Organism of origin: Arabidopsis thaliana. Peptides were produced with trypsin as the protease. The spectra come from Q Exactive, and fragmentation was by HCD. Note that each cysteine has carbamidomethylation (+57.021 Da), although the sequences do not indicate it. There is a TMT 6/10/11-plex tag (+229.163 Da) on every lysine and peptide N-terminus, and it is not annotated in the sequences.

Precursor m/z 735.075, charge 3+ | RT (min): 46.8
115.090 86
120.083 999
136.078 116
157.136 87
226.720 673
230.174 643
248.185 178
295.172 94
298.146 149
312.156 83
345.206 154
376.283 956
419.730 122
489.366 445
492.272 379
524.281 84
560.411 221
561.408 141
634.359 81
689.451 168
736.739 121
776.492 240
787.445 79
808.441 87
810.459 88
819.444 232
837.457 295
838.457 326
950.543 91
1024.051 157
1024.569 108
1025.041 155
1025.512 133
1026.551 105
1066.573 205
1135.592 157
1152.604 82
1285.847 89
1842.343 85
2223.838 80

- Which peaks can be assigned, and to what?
  376.28 [y1 +K] | 489.37 [y2 +I] | 560.41 [y3 +A] | 689.45 [y4 +E] | 776.49 [y5 +S] | 345.21 [b1 +D] | 492.27 [b2 +F] | 837.46 [b5 +PFT] | 950.54 [b6 +L] | 1152.60 [b8 +DS] | 819.44 [b5-18] | 120.08 [imm F] | 230.17 [whole tag] | 561.41 [y3 isotope]

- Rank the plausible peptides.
  DFPFTLDSFQSEAIK [very high]

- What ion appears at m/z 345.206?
  You are looking at b1 at m/z 345.206, which corresponds to the first residue (D), charge 1+.